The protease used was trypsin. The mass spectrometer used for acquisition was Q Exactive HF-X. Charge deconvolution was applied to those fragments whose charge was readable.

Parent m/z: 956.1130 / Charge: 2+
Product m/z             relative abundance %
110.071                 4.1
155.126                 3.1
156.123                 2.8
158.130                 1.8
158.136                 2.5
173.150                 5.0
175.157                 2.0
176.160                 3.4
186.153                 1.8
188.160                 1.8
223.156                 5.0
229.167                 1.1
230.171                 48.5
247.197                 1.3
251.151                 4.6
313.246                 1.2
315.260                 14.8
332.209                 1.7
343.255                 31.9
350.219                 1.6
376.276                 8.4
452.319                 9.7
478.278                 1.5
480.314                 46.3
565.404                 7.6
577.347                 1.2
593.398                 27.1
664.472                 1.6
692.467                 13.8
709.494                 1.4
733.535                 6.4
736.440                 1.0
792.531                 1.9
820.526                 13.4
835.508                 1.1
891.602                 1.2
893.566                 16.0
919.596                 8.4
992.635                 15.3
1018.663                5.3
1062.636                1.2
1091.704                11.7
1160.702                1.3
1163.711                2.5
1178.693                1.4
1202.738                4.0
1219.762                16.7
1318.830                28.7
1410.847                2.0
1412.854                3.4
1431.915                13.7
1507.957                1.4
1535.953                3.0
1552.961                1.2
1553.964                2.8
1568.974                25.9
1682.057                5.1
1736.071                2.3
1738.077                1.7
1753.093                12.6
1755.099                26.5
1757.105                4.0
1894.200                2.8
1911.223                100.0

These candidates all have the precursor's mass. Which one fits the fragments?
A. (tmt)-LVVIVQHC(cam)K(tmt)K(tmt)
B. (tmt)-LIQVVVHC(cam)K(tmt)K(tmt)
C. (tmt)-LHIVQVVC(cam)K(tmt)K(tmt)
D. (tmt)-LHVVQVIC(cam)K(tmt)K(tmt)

(tmt)-LHIVQVVC(cam)K(tmt)K(tmt), option C.

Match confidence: 99%
Interpreted peaks: 110.07 is Imm-H, 223.16 is HI-CO internal, 230.17 is intact tag, 251.15 is HI internal, 315.26 is a1, 343.26 is b1, 350.22 is HIV internal, 376.28 is y1, 452.32 is a2, 478.28 is HIVQ internal, 480.31 is b2, 565.40 is a3, 593.40 is b3, 664.47 is a4, 692.47 is b4, 733.54 is y2, 792.53 is a5, 820.53 is b5, 891.60 is a6, 893.57 is y3, 919.60 is b6, 992.64 is y4, 1018.66 is b7, 1091.70 is y5, 1178.69 is b8, 1202.74 is y6-NH3, 1219.76 is y6, 1318.83 is y7, 1431.92 is y8, 1507.96 is a9, 1535.95 is b9, 1568.97 is y9, 1911.22 is precursor